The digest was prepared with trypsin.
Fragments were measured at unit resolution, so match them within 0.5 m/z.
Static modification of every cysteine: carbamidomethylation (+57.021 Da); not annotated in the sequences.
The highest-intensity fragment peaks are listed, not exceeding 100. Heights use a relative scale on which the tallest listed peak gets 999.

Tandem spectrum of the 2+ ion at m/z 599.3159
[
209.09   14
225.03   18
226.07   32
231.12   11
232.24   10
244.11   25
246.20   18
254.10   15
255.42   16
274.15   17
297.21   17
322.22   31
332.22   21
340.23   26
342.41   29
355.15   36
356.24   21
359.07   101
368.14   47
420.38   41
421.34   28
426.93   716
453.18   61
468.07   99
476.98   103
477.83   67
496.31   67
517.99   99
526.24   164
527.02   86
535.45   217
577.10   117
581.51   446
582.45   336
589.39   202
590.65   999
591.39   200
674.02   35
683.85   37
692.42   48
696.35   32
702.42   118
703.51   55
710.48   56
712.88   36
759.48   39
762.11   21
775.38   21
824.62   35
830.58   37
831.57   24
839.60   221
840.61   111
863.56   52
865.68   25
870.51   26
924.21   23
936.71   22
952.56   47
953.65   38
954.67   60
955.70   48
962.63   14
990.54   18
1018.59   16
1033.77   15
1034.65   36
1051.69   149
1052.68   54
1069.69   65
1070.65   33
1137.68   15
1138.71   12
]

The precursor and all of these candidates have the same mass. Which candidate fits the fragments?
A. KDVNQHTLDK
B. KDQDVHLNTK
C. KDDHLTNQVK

KDDHLTNQVK, choice C.

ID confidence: very high, 99%
Peak labels:
  589.39 y5
  702.42 y6 +L
  839.60 y7 +H
  420.38 y7²⁺
  954.67 y8 +D
  1069.69 y9 +D
  535.45 y9²⁺
  244.11 b2 +KD
  359.07 b3 +D
  496.31 b4 +H
  710.48 b6 +LT
  824.62 b7 +N
  952.56 b8 +Q
  476.98 b8²⁺
  1051.69 b9 +V
  936.71 y8-H2O
  342.41 b3-NH3
  591.39 b5-H2O
  692.42 b6-H2O
  1034.65 b9-NH3
  526.24 b9²⁺ or y9-H2O²⁺
  590.65 p-H2O²⁺
  703.51 y6 M+1
  840.61 y7 M+1
  1070.65 y9 M+1